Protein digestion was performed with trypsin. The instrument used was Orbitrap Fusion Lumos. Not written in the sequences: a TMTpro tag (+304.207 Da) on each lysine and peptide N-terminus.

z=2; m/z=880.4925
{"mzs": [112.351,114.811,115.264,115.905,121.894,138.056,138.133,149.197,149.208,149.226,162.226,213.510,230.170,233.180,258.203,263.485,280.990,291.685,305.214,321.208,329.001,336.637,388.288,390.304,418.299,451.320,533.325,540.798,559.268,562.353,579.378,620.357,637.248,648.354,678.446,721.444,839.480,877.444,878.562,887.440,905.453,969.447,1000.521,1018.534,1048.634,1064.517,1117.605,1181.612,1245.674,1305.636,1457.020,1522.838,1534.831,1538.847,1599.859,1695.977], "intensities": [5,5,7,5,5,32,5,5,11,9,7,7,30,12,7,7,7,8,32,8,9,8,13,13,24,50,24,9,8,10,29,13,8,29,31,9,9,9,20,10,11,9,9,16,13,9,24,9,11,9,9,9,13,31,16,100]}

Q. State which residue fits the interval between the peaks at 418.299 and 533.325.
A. That is a gap of 115.026, so it matches aspartate (D) (residue mass 115.027).

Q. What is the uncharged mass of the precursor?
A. In daltons, 1758.970, from (m/z − 1.00728) × 2.

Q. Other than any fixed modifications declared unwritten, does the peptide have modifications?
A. Yes. To be listed: oxidation on M4.

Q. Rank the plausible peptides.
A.
  LDDM[Oxidation]SSIVQK (confidence 0.99)

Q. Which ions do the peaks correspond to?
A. 451.320 -> y1 | 305.214 -> whole tag | 678.446 -> y3 | 648.354 -> b3 | 579.378 -> y2 | 533.325 -> b2 | 1117.605 -> b8-CH4SO | 418.299 -> b1 | 878.562 -> y5 | 1018.534 -> b7-CH4SO | 1048.634 -> y7-CH4SO | 390.304 -> a1 | 620.357 -> a3 | 905.453 -> b6-CH4SO | 562.353 -> y2-NH3 | 969.447 -> b6 | 1181.612 -> b8 | 1064.517 -> b7-H2O